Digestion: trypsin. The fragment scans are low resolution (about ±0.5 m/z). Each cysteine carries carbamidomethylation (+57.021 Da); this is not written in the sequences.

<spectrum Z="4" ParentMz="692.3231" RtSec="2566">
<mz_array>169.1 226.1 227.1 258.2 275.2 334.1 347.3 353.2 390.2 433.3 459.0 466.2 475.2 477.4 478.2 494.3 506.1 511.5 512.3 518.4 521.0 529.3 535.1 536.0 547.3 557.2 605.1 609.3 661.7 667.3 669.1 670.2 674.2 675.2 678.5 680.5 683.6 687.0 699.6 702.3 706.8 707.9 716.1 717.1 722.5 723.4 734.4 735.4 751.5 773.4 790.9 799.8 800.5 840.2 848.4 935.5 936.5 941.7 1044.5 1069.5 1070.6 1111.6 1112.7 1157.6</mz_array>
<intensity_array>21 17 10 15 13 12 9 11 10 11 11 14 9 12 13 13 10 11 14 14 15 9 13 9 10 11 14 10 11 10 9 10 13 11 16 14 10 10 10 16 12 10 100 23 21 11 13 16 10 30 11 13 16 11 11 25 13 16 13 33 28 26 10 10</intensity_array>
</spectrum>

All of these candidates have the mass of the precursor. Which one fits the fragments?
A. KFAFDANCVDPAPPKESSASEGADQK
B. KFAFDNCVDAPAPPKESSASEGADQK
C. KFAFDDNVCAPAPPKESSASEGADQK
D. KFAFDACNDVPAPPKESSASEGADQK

D, which is KFAFDACNDVPAPPKESSASEGADQK.

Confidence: secure, 99%
Peak identities: 258.2 b2-H2O or y2-NH3, 275.2 y2, 347.3 b3, 390.2 y3, 477.4 b4-NH3, 494.3 b4, 518.4 y5, 609.3 b5, 667.3 y13++, 669.1 b12++, 680.5 b6, 716.1 y14++, 734.4 y7, 751.5 y15++, 1069.5 b9, 1070.6 b9 13C